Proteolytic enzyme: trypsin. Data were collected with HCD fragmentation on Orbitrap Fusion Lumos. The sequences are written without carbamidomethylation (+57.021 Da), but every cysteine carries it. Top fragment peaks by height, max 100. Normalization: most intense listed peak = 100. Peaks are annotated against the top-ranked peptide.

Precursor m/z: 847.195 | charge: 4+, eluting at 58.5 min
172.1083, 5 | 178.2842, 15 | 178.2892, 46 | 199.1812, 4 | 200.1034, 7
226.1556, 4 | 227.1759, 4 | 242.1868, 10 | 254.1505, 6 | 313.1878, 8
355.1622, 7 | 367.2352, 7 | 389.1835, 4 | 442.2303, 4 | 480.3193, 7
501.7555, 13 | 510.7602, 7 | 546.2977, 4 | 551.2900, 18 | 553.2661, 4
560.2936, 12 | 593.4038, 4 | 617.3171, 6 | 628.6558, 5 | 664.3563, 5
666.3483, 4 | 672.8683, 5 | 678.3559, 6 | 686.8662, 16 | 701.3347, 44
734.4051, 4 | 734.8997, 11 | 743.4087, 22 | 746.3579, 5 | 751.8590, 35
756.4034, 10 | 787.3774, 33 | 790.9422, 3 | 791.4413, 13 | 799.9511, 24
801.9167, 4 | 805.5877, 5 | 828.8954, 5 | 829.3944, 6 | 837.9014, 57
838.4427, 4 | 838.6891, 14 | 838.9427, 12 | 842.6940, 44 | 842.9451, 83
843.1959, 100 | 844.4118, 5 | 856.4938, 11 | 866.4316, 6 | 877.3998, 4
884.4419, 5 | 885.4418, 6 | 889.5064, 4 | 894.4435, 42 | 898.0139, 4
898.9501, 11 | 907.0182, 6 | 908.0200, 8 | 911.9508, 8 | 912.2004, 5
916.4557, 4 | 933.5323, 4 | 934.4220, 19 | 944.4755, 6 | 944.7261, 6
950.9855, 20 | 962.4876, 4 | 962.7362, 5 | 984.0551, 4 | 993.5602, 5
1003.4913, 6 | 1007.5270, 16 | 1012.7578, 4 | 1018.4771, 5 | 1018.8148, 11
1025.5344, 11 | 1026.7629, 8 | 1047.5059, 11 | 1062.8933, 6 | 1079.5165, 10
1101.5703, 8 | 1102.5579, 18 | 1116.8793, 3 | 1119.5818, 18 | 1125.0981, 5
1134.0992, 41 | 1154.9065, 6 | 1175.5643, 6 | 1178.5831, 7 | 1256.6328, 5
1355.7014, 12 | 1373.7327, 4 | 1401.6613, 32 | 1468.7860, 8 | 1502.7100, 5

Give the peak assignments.
y5 at 617.32, y6 +E at 746.36, y7 +M at 877.40, y8 +G at 934.42, y9 +L at 1047.51, y10 +Q at 1175.56, y12 +PE at 1401.66, y12++ at 701.33, y13 +T at 1502.71, y13++ at 751.86, y14++ +A at 787.38, y15++ +T at 837.90, y16++ +L at 894.44, y17++ +L at 950.99, y18++ +L at 1007.53, y21++ +PGV at 1134.10, y21+++ at 756.40, y29+++ at 1062.89, b2 +QA at 200.10, b3 +I at 313.19, b4 +E at 442.23, b9++ at 510.76, b10 +V at 1119.58, b10++ at 560.29, b13++ +PGV at 686.87, b14++ +L at 743.41, b15++ +L at 799.95, b16++ +L at 856.49, b17++ +T at 907.02, y15-H2O++ at 828.90, y15-NH3++ at 829.39, y16-H2O++ at 885.44, y21-H2O++ at 1125.10, b5-NH3 at 553.27, b6-NH3 at 666.35, b8-NH3 at 866.43, b9-NH3 at 1003.49, b9-H2O++ at 501.76, b10-H2O at 1101.57, b10-NH3 at 1102.56, b10-H2O++ at 551.29, b12-NH3 at 1256.63, b13-NH3 at 1355.70, b13-NH3++ at 678.36, b14-NH3 at 1468.79, b14-H2O++ at 734.41, b14-NH3++ at 734.90, b15-H2O++ at 790.94, b15-NH3++ at 791.44, b17-H2O++ at 898.01, b18-H2O++ at 933.53, b19-H2O++ at 984.06, a2 at 172.11, precursor-H2O++++ at 842.69, precursor-NH3++++ at 842.95, internal LL-CO at 199.18, internal LL at 227.18, internal VPG at 254.15, internal PEQ at 355.16, internal PGVL at 367.24, internal PGVLL at 480.32, internal PGVLLL at 593.40, precursor-NH3++++ 13C at 843.20

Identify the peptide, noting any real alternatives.
1) QAIEQLAEHVPGVLLLTATPEQLGMESHFAR: high

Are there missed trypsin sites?
Count: 0.

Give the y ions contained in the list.
y5, y6, y7, y8, y9, y10, y12, y13, y14, y15, y16, y17, y18, y21 and y29.

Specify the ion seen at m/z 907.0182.
The identity of the m/z 907.0182 peak is b17++: the first 17 residues (QAIEQLAEHVPGVLLLT), charge 2+.

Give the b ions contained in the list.
b2, b3, b4, b9, b10, b13, b14, b15, b16 and b17.